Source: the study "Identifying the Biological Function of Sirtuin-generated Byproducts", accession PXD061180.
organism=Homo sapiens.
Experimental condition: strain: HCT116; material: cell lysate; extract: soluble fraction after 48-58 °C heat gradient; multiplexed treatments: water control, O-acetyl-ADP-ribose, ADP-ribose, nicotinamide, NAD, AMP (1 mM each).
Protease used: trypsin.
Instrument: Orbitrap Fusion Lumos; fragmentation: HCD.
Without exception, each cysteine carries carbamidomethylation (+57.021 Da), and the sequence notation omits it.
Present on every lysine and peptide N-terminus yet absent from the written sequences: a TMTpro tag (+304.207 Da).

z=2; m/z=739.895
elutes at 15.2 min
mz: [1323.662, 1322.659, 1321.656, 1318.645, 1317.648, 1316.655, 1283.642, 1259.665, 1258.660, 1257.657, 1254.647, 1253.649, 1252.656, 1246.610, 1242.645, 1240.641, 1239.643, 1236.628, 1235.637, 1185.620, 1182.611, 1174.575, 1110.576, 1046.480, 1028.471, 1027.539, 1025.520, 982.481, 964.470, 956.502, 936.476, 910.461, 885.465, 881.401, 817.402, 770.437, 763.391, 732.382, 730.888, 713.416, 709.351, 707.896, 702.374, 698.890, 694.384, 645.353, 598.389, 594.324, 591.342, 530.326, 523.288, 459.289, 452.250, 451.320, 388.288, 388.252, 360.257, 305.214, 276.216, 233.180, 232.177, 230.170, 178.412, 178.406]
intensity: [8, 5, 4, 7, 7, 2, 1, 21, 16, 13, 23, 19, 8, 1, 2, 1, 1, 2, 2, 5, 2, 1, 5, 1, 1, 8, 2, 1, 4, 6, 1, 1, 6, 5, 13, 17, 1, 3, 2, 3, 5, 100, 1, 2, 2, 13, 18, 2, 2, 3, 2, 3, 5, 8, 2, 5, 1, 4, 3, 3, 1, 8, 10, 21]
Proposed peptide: M(ox)AADGDFK
Probability: 0.99
Molecular formula: C52[13C]14H105N11[15N]4O20S; Calculated monoisotopic mass: 1477.7732 Da; Intensity explained: 50%; Bonds covered: 7 of 7; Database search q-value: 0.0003; Protein match: Galectin-1 (LGALS1, P09382); Stretches of unproven order: none
Ion assignments: 707.896 [parent-CH4SO 2+] | 598.389 [y2] | 770.437 [y4] | 817.402 [b6-CH4SO] | 645.353 [b4-CH4SO] | 1027.539 [y7] | 451.320 [y1] | 956.502 [y6] | 885.465 [y5] | 881.401 [b6] | 709.351 [b4] | 452.250 [b1] | 305.214 [intact tag] | 964.470 [b7-CH4SO] | 459.289 [b2-CH4SO] | 530.326 [b3-CH4SO] | 713.416 [y3] | 523.288 [b2] | 594.324 [b3] | 730.888 [parent-H2O 2+] | 702.374 [b5-CH4SO] | 1028.471 [b7]